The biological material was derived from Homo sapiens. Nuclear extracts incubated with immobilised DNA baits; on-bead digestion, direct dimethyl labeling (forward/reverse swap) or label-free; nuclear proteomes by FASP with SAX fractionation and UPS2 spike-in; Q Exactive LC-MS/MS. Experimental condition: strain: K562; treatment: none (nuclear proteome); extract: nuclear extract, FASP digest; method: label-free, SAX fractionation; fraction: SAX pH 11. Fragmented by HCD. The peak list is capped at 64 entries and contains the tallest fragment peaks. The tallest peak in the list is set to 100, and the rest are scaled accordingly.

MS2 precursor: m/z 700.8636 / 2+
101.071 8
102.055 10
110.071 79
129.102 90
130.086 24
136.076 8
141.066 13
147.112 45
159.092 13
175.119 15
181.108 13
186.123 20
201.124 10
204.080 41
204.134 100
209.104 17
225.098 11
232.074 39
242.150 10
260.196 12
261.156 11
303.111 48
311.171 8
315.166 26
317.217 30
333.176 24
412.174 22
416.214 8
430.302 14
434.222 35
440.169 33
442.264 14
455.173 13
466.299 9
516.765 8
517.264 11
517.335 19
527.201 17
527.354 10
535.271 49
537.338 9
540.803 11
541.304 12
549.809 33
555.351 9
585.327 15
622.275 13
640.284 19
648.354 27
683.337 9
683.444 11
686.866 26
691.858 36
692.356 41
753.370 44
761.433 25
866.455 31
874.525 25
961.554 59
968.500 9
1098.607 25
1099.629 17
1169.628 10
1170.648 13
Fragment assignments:
m/z 147.112: y1 +K
m/z 204.134: y2 +G
m/z 333.176: y3 +E
m/z 434.222: y4 +T
m/z 535.271: y5 +T
m/z 648.354: y6 +I
m/z 761.433: y7 +L
m/z 874.525: y8 +L
m/z 961.554: y9 +S
m/z 1098.607: y10 +H
m/z 549.809: y10^2
m/z 585.327: y11^2 +A
m/z 232.074: b2 +C[+57.0215]A
m/z 303.111: b3 +A
m/z 440.169: b4 +H
m/z 527.201: b5 +S
m/z 640.284: b6 +L
m/z 753.370: b7 +L
m/z 866.455: b8 +I
m/z 129.102: y1-H2O
m/z 130.086: y1-NH3
m/z 186.123: y2-H2O
m/z 315.166: y3-H2O
m/z 416.214: y4-H2O
m/z 517.264: y5-H2O
m/z 540.803: y10-H2O^2
m/z 622.275: b6-H2O
m/z 204.080: a2
m/z 412.174: a4
m/z 691.858: p-H2O^2
m/z 181.108: int. AH-CO
m/z 201.124: int. SL
m/z 209.104: int. AH
m/z 225.098: int. HS
m/z 102.055: immonium E
m/z 110.071: immonium H
m/z 541.304: y10-H2O^2 iso1
m/z 692.356: p-H2O^2 iso1
Candidate: C[+57.0215]AAHSLLITTEGK
Est. probability: 99%
Elemental formula: C59H101N17O20S; Precursor error: -0.2 ppm; Intensity explained: 78%; Bonds covered: 11 of 12; Protein match: Protein RCC2 (RCC2, Q9P258); Precursor neutral mass: 1399.713 Da; Order taken from the database: C1-A2